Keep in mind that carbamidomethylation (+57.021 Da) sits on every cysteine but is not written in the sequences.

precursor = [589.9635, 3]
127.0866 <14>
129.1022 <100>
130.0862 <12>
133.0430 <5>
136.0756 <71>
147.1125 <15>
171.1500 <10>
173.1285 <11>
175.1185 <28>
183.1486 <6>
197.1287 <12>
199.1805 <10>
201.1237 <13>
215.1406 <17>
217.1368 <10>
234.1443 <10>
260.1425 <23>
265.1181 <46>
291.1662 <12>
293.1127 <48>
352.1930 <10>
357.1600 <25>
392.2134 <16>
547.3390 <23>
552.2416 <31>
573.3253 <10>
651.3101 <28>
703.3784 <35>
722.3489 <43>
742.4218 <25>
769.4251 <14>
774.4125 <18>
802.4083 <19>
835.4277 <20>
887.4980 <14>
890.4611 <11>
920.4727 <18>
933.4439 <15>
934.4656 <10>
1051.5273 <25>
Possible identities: {"VKFSPDGAMLAVCTGSK": "99%"}
Modifications: only the fixed ones
Calculated mass: 1766.8695 Da
Matched intensity: 39%
Precursor neutral mass: 1766.869 Da
Explained peaks: y(1)-18 129.1022, y(1)-17 130.0862, imm(C(cam)) 133.0430, y(1) 147.1125, y(2) 234.1443, y(3) 291.1662, y(4) 392.2134, y(5) 552.2416, y(6) 651.3101, y(7) 722.3489, a(8) 774.4125, b(8) 802.4083, y(8) 835.4277, b(9) 933.4439

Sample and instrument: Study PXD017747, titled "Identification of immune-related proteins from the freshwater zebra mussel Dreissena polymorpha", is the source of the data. Taxonomy: Dreissena polymorpha. The proteins had been digested by trypsin. What were the spectra measured on? Q Exactive HF.